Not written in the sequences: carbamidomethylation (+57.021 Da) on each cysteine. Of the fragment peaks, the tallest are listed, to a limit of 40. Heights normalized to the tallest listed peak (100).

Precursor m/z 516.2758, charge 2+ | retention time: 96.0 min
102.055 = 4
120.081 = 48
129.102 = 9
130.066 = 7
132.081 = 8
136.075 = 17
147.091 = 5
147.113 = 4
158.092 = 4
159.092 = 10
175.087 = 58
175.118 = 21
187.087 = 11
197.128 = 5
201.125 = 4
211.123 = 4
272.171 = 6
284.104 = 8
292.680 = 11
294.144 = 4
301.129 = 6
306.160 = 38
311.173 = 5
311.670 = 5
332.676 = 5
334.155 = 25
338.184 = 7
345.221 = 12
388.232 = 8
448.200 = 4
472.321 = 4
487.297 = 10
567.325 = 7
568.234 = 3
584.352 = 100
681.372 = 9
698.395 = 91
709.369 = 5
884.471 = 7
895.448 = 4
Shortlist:
#1 FWNPVVNR [99%]
Modified residues: none
Chemical formula: C49H70N14O11
Theoretical neutral mass: 1030.5348 Da
Error: +2.1 ppm
Backbone bonds with an ion: 6 of 7
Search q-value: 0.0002
Organism: Saccharomyces cerevisiae
Measured neutral mass: 1030.537 Da
Specificity: one end was not made by the enzyme
Explained peaks:
imm(F)	120.081
y1-NH3	158.092
imm(W)	159.092
y1	175.118
int(PV)	197.128
y5(2+)	292.680
int(WN)	301.129
a2	306.160
int(NPV)	311.173
b2	334.155
y3	388.232
b3	448.200
y4	487.297
y5-NH3	567.325
y5	584.352
y6-NH3	681.372
y6	698.395
y7	884.471

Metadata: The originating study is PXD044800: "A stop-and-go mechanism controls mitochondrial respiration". Taxon: Saccharomyces cerevisiae. Experimental condition: material: mitochondria. Proteins were cut into peptides with trypsin. Source instrument: Orbitrap Exploris 480.